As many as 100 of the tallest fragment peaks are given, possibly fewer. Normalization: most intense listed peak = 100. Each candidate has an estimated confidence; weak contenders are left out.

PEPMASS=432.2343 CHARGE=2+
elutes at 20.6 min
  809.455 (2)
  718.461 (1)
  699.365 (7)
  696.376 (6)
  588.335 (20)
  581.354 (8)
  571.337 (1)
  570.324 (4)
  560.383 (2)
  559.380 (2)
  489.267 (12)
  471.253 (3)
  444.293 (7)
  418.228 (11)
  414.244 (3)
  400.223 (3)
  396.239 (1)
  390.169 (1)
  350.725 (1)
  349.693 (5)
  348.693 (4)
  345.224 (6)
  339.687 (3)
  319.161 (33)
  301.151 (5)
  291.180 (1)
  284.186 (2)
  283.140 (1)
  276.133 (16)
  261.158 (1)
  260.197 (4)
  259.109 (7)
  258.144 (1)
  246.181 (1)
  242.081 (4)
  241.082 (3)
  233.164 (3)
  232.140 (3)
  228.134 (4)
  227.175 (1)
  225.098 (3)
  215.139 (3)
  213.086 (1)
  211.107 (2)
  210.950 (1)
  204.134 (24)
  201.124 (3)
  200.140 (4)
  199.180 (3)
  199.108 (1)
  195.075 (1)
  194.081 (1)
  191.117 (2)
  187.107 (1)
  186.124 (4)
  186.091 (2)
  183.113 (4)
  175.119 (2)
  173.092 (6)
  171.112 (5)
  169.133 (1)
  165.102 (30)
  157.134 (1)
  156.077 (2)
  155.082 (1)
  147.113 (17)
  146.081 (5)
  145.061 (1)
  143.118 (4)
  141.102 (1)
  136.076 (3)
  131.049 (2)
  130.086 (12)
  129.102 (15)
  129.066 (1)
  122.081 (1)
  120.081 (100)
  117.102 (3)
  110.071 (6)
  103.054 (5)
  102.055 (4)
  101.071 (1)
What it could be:
- FQVAVN[+0.9840]GK	high
PTMs: deamidation on N6; Formula: C39H62N10O12; Monoisotopic mass: 862.4549 Da; Precursor mass error: -0.9 ppm; Source protein: Galectin-8 (LGALS8, O00214)
Peak assignments: 147.113 y1; 204.134 y2; 319.161 y3; 418.228 y4; 489.267 y5; 588.335 y6; 276.133 b2; 129.102 y1-H2O; 130.086 y1-NH3; 186.124 y2-H2O; 187.107 y2-NH3; 301.151 y3-H2O; 699.365 y7-NH3; 259.109 b2-NH3; 143.118 int VA-CO; 171.112 int VA; 200.140 int QV-CO; 228.134 int QV; 101.071 Imm-Q; 120.081 Imm-F

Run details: The analysed material came from Homo sapiens. Sample conditions: method: Q Exactive, LC-MS/MS. Enzyme used for proteolysis: trypsin. Fragmentation method: HCD.